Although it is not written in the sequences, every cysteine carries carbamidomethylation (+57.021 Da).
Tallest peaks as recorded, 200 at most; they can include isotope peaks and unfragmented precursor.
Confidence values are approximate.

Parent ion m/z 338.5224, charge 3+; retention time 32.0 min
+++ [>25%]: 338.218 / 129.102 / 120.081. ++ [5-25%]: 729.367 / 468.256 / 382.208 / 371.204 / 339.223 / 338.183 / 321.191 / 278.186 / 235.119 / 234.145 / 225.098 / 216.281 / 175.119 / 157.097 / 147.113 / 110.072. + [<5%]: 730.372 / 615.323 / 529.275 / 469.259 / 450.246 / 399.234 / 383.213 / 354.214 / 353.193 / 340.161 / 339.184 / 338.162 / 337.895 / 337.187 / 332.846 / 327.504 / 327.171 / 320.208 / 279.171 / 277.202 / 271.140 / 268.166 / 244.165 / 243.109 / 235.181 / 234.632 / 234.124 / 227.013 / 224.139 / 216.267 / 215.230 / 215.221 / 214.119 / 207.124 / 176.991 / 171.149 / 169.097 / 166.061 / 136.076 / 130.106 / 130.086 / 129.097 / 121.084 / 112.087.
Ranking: {"KGVNFPHSK": 0.99}
Mods: none; Molecular formula: C46H72N14O12; Backbone bonds with an ion: 6 of 8; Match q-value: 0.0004; Protein: Pyruvate kinase (pyk, B9L8K7); Neutral mass: 1012.545 Da; Residues the ladder does not order: K1-V3
Peak assignments:
129.10 y1-H2O+
120.08 immonium F
468.26 y4+
235.12 int PH
382.21 b4-NH3+
234.15 y2+
371.20 y3+
110.07 immonium H
225.10 int HS
729.37 y6+
157.10 int GV
147.11 y1+
234.63 y4++
332.85 precursor-NH3+++
469.26 y4+ M+1
450.25 y4-H2O+
130.09 y1-NH3+
615.32 y5+
121.08 immonium F M+1
169.10 b2-NH3+
730.37 y6+ M+1
271.14 int GVN
353.19 y3-H2O+
529.28 b5-NH3+
268.17 b3-NH3+
383.21 b4-NH3+ M+1
399.23 b4+
207.12 int PH-CO
214.12 int VN
130.11 y1-H2O+ M+1

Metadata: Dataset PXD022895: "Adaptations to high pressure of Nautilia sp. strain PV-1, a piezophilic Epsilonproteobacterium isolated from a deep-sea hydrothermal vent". Sample organism: Nautilia sp. PV-1. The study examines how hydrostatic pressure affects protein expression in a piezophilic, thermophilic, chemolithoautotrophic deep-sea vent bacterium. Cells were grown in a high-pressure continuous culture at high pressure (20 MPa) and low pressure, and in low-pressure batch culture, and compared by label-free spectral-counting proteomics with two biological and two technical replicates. Cells lysed in Laemmli buffer with sonication and urea, SDS-PAGE gel bands trypsin-digested, peptides desalted on a precolumn and separated on a 75 µm nano column; label-free spectral counting on Q Exactive HF with nanoelectrospray. Conditions of this sample: strain: PV-1; material: cells; genome: NZ_CP026530. The digesting enzyme was trypsin. Instrument of acquisition: Q Exactive HF.